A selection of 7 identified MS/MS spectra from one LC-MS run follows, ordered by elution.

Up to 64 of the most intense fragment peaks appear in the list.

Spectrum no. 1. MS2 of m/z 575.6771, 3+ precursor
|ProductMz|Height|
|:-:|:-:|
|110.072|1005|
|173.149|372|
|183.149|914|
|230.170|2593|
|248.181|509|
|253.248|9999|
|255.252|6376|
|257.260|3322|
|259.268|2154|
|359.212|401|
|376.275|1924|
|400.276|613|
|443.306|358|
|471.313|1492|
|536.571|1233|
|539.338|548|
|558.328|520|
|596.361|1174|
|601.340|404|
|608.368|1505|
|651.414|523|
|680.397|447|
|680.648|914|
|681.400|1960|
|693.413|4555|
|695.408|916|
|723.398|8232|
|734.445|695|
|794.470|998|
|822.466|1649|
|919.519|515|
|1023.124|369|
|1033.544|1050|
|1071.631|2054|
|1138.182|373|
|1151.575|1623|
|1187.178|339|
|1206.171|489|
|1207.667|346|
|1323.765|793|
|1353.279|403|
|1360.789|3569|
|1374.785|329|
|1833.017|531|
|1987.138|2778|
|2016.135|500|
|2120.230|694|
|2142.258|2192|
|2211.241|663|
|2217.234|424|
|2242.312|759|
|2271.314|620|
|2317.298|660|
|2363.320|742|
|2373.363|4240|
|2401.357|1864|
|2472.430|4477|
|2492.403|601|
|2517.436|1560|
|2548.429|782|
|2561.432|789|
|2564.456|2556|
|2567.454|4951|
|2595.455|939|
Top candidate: [TMT6plex]-AVAHDVPIPGYK[TMT6plex] (prob. 0.99)
Precursor neutral mass: 1724.009 Da
What each peak is: 110.072 [immonium H], 230.170 [whole tag], 376.275 [y1], 400.276 [b2], 471.313 [b3], 539.338 [y2], 596.361 [y3], 608.368 [b4], 693.413 [y4], 695.408 [a5], 723.398 [b5], 794.470 [a6], 822.466 [b6], 919.519 [b7]

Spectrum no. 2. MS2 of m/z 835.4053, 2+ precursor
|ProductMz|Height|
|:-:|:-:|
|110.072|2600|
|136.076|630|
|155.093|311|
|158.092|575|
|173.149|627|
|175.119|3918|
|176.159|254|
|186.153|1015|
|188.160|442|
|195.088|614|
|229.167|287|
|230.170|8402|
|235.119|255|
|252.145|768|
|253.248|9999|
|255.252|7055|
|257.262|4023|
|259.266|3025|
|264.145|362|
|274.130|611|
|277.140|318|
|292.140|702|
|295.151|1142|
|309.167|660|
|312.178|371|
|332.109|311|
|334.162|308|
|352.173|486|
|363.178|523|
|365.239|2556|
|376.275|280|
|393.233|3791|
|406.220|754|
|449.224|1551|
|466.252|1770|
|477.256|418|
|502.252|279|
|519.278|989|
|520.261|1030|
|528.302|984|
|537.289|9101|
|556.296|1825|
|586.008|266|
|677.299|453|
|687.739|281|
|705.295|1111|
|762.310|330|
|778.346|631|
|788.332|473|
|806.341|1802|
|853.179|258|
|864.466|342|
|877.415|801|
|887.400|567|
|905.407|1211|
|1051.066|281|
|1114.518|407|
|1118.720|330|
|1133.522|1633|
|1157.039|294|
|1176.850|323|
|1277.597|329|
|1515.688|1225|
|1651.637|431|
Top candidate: [+229.1629]-YYC[+45.9877]TVIDAPGHR (prob. 0.90)
Precursor neutral mass: 1668.796 Da
What each peak is: 110.072 [immonium H], 136.076 [immonium Y], 158.092 [y1-NH3], 175.119 [y1], 195.088 [GH internal], 230.170 [whole tag], 292.140 [PGH internal], 295.151 [y2-NH3], 312.178 [y2], 352.173 [y3-NH3], 363.178 [APGH internal], 365.239 [a1], 393.233 [b1], 449.224 [y4-NH3], 466.252 [y4], 520.261 [y5-NH3], 528.302 [a2], 537.289 [y5], 556.296 [b2], 677.299 [a3], 705.295 [b3], 778.346 [a4], 788.332 [b4-H2O], 806.341 [b4], 864.466 [y8], 877.415 [a5], 887.400 [b5-H2O], 905.407 [b5], 1114.518 [y10], 1133.522 [b7]

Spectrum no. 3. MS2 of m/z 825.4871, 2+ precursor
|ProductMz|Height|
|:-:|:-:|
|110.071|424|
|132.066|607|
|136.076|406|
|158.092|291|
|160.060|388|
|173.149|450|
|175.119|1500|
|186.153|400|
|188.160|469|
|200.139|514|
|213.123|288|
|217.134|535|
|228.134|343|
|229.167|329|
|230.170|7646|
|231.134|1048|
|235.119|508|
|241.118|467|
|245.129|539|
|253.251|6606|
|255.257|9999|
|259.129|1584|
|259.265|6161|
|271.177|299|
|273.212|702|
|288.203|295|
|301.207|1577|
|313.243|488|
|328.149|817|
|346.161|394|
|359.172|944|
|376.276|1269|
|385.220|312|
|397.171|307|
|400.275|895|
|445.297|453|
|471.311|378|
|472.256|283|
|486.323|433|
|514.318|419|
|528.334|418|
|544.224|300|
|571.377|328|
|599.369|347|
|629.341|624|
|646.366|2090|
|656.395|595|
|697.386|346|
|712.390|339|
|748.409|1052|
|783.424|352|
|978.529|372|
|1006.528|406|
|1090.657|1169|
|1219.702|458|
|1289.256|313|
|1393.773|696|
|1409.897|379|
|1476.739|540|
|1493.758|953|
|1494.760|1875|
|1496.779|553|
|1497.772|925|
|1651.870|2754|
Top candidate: [TMT6plex]-AVAGAGVLAGYDK[TMT6plex] (prob. 0.90)
Precursor neutral mass: 1648.960 Da
What each peak is: 136.076 [immonium Y], 230.170 [whole tag], 273.212 [a1], 301.207 [b1], 376.276 [y1], 400.275 [b2], 471.311 [b3], 528.334 [b4], 571.377 [a5], 599.369 [b5], 656.395 [b6]

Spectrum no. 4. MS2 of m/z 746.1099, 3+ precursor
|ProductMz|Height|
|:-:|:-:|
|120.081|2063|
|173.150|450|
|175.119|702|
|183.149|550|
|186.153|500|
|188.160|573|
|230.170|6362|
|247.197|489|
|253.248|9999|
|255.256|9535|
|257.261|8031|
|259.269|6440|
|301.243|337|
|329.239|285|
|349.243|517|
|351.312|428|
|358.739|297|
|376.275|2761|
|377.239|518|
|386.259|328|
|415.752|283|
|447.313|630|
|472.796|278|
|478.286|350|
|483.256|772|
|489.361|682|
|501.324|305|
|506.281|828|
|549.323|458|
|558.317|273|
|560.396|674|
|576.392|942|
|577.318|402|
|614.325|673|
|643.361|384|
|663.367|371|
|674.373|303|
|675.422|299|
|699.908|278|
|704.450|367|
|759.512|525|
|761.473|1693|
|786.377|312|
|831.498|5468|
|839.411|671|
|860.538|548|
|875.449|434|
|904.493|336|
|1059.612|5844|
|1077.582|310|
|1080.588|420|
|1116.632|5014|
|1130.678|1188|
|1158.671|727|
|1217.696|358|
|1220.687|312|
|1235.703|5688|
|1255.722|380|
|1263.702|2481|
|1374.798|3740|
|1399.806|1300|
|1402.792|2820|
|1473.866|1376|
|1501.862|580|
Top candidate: [TMT6plex]-K[TMT6plex]EDIDGFLVGGASLK[TMT6plex] (prob. 0.99)
Precursor neutral mass: 2235.308 Da
What each peak is: 120.081 [immonium F], 230.170 [whole tag], 358.739 [b2++], 376.275 [y1], 472.796 [b4++], 489.361 [y2], 576.392 [y3], 704.450 [y5], 761.473 [y6], 831.498 [b3], 860.538 [y7], 1059.612 [b5], 1116.632 [b6], 1235.703 [a7], 1263.702 [b7]

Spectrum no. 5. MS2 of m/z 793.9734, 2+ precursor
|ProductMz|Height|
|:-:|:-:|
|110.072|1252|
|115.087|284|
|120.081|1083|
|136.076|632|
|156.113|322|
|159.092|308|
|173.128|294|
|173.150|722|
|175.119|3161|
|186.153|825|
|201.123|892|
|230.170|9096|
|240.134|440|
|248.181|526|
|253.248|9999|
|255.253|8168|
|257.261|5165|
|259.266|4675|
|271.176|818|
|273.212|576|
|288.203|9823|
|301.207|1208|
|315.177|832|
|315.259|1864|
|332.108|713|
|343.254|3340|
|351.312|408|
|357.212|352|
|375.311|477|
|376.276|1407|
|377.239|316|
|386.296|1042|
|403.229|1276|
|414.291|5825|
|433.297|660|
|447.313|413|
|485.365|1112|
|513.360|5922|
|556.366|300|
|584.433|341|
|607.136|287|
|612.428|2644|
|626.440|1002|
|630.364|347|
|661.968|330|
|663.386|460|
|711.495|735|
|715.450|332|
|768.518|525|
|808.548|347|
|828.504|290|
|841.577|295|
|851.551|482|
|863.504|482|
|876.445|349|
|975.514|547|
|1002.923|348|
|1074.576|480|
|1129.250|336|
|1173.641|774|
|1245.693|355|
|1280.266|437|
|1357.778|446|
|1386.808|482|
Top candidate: [TMT6plex]-LAVVVGTVTDDIR (prob. 0.99)
Precursor neutral mass: 1585.932 Da
What each peak is: 173.128 [TV-CO internal], 175.119 [y1], 201.123 [TV internal], 230.170 [whole tag], 271.176 [y2-NH3], 288.203 [y2], 315.259 [a1], 332.108 [TDD internal], 343.254 [b1], 357.212 [VVGT internal], 386.296 [a2], 403.229 [y3], 414.291 [b2], 485.365 [a3], 513.360 [b3], 584.433 [a4], 612.428 [b4], 711.495 [b5], 768.518 [b6], 851.551 [b7-H2O], 876.445 [y8], 975.514 [y9], 1074.576 [y10], 1173.641 [y11]

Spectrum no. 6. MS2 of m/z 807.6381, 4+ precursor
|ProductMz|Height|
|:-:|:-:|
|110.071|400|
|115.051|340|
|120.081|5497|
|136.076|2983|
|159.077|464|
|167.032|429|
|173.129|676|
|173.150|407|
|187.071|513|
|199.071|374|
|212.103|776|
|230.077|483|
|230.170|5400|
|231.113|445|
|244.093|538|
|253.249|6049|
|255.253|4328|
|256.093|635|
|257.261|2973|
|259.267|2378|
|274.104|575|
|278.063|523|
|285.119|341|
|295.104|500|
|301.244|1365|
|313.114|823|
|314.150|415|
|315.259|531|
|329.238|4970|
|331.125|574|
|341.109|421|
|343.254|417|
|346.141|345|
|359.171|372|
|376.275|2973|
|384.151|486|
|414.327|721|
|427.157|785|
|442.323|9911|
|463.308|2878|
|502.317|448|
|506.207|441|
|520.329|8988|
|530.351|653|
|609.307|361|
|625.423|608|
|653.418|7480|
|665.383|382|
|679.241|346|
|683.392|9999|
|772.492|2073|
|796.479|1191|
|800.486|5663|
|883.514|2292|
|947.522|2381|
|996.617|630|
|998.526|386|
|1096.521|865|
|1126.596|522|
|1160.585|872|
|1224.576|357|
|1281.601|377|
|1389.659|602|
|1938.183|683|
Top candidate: [+229.1629]-VIPNFM[+15.9949]C[+45.9877]QGGDFTAGNGTGGESIYGSK[+229.1629] (prob. 0.90)
Precursor neutral mass: 3226.523 Da
What each peak is: 115.051 [GG internal], 120.081 [immonium F], 136.076 [immonium Y], 159.077 [GT internal], 187.071 [GE internal], 212.103 [PN internal], 230.077 [GGD internal], 230.170 [whole tag], 244.093 [GGE internal], 256.093 [GES-H2O internal], 274.104 [GES internal], 278.063 [C[+45.9877]Q internal], 301.244 [a1], 329.238 [b1], 331.125 [GGES internal], 359.171 [PNF internal], 376.275 [y1], 414.327 [a2], 442.323 [b2], 463.308 [y2], 502.317 [y3-H2O], 506.207 [PNFM[+15.9949] internal], 520.329 [y3], 625.423 [a4], 653.418 [b4], 665.383 [y4-H2O], 683.392 [y4], 772.492 [a5], 796.479 [y5], 800.486 [b5], 883.514 [y6], 947.522 [b6], 1096.521 [b7], 1126.596 [y9], 1160.585 [b8-CH4SO], 1224.576 [b8], 1281.601 [b9]

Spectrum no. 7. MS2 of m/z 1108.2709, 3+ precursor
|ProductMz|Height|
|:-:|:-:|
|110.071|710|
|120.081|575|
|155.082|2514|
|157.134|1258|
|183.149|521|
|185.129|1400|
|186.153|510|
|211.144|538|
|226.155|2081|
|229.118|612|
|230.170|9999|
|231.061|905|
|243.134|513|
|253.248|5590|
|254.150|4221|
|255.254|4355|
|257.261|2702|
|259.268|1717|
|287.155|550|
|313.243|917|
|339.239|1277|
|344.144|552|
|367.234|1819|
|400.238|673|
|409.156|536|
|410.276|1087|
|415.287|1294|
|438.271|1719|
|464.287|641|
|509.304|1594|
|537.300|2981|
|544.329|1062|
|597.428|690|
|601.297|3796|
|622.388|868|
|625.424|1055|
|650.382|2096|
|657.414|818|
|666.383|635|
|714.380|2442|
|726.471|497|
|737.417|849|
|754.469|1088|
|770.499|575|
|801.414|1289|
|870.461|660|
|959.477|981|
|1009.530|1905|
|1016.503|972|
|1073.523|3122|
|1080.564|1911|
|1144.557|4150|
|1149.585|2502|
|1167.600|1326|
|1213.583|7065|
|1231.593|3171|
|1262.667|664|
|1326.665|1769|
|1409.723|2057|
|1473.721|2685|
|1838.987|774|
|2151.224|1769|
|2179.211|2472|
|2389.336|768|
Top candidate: [TMT6plex]-M[Oxidation]SHISTGGGASLELLEGK[TMT6plex]PLPGVLALDDA (prob. 0.90)
Precursor neutral mass: 3321.791 Da
What each peak is: 110.071 [immonium H], 230.170 [whole tag], 254.150 [PGV internal], 344.144 [LDD internal], 367.234 [LPGV internal], 400.238 [b2-CH4SO], 438.271 [PGVLA internal], 464.287 [PLPGV internal], 537.300 [b3-CH4SO], 544.329 [EGK[TMT6plex] internal], 601.297 [b3], 625.424 [GK[TMT6plex]PL internal], 650.382 [b4-CH4SO], 657.414 [LEGK[TMT6plex] internal], 714.380 [b4], 737.417 [b5-CH4SO], 801.414 [b5], 870.461 [y9], 959.477 [b7], 1009.530 [b9-CH4SO], 1016.503 [b8], 1073.523 [b9], 1080.564 [b10-CH4SO], 1144.557 [b10], 1167.600 [b11-CH4SO], 1213.583 [b11-H2O], 1231.593 [b11], 1326.665 [b12-H2O], 1409.723 [b13-CH4SO], 1473.721 [b13], 2179.211 [b18-CH4SO], 2389.336 [b20-CH4SO]

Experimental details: Taxonomy: Lathyrus oleraceus subsp. oleraceus. Protein isolate from pea seeds, TMT labelling, fractionation into 8 fractions per plex, LC-MS/MS on Q Exactive. Conditions of this sample: material: seed protein isolate. Enzyme used for proteolysis: trypsin. Spectrometer: Q Exactive.